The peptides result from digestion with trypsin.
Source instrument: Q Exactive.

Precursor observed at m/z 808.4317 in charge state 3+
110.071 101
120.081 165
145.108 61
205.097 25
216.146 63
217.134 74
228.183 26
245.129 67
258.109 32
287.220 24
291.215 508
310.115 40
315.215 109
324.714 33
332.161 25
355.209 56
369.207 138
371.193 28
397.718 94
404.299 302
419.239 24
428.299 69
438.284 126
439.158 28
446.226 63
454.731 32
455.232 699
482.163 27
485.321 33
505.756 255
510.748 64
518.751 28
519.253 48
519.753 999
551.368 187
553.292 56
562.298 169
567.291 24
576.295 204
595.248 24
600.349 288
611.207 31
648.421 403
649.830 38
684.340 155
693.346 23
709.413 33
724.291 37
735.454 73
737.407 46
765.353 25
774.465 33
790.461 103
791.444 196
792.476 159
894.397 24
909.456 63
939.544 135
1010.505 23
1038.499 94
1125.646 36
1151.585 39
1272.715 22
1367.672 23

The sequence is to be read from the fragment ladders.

Neutral mass 2422.273 Da (precursor m/z 808.4317, 3+).

Stepping through the y ions from the C-terminus, beginning from water plus a proton (19.018):
y1 291.215: +272.197 = K(+144.10)
y2 404.299: +113.084 = L/I
y3 551.368: +147.069 = F
y4 648.421: +97.053 = P
y5 735.454: +87.033 = S
y6 792.476: +57.022 = G
y7 939.544: +147.068 = F
y9 1125.646: +186.102 = a gap, perhaps S + V
y10 1272.715: +147.069 = F
Last y -> MH+ (whole peptide): 1150.57 = a gap, left open

The b ladder begins at 1.007 (a proton) and is read from the N-terminus:
b1 216.146: +215.139 = A with the terminal +144.10
b2 315.215: +99.069 = V
b3 428.299: +113.084 = L/I
b4 485.321: +57.022 = G
b5 600.349: +115.028 = D
b6 737.407: +137.058 = H
b8 909.456: +172.049 = a gap, perhaps D + G
b9 1038.499: +129.043 = E
b10 1151.585: +113.086 = L/I

Result: (itraq4)-AVLGDH<gap 172.049>ELF<gap 186.102>FGSPFLK(itraq4), incomplete where a mass is shown. I and L are not distinguished.

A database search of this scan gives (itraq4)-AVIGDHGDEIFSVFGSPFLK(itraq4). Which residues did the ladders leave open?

- GD: calculated 172.048, observed 172.049
- SV: calculated 186.100, observed 186.102
Peptide mass: 2422.278 Da (calculated).

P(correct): 0.99
Annotated peaks: 519.753 [b9^2]; 455.232 [b8^2]; 291.215 [y1]; 648.421 [y4]; 404.299 [y2]; 600.349 [b5]; 576.295 [b10^2]; 551.368 [y3]; 120.081 [imm. F]; 792.476 [y6]; 684.340 [b12-H2O^2]; 369.207 [b6^2]; 939.544 [y7]; 315.215 [b2]; 110.071 [imm. H]; 397.718 [b7^2]; 1038.499 [b9]; 217.134 [int PF-CO]; 735.454 [y5]; 428.299 [b3]; 245.129 [int PF]; 510.748 [b9-H2O^2]; 909.456 [b8]; 216.146 [b1]; 446.226 [b8-H2O^2]; 145.108 [intact tag]; 737.407 [b6]; 310.115 [int GDH]; 1151.585 [b10]; 649.830 [b11^2]; 1125.646 [y9]; 709.413 [a6]; 324.714 [y4^2]; 485.321 [b4]; 774.465 [y6-H2O]; 439.158 [int HGDE]; 205.097 [int FG]; 332.161 [int SPF]; 287.220 [a2]; 567.291 [b10-H2O^2]; 1367.672 [b12-H2O]; 693.346 [b12^2]; 1010.505 [b18^2]; 1272.715 [y10]